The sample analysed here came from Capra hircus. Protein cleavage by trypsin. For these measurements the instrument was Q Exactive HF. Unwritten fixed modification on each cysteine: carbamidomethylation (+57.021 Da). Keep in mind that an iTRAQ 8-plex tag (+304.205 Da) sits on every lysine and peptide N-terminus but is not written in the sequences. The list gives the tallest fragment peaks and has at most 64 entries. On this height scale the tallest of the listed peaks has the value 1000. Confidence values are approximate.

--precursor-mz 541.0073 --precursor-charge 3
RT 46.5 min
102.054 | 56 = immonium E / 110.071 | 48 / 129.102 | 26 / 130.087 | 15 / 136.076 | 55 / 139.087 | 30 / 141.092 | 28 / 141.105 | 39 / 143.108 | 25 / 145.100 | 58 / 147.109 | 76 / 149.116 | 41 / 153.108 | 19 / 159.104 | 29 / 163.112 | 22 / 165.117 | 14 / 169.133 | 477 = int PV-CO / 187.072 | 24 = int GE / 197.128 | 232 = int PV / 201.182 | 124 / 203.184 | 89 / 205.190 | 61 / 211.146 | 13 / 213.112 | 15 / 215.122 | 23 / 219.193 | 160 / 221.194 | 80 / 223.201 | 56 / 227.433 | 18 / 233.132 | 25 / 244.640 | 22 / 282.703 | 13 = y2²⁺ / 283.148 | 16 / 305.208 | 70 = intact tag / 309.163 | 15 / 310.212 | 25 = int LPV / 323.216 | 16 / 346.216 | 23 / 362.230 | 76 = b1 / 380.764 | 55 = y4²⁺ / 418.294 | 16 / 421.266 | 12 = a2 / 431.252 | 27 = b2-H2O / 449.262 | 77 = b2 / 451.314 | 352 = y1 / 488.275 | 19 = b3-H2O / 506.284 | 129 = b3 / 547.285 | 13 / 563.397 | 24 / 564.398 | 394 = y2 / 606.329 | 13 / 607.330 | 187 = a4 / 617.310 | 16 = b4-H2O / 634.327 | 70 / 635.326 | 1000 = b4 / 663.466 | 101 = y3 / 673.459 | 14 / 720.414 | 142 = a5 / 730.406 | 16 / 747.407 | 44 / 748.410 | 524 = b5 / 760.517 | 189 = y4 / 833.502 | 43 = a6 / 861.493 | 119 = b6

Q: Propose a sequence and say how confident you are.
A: GSGELLPVLK
Match probability: 99%

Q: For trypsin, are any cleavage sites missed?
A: Zero.

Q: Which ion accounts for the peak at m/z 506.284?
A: That's b3 at m/z 506.284, in other words the first 3 residues (GSG), charge 1+.

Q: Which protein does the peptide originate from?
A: Glutaredoxin-3 (A0A8C2PGU1), residues 315 to 324; number of other genes with the same peptide: 3.

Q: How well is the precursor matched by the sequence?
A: Taking 541.0097 as the calculated m/z, the error equals -4.4 ppm.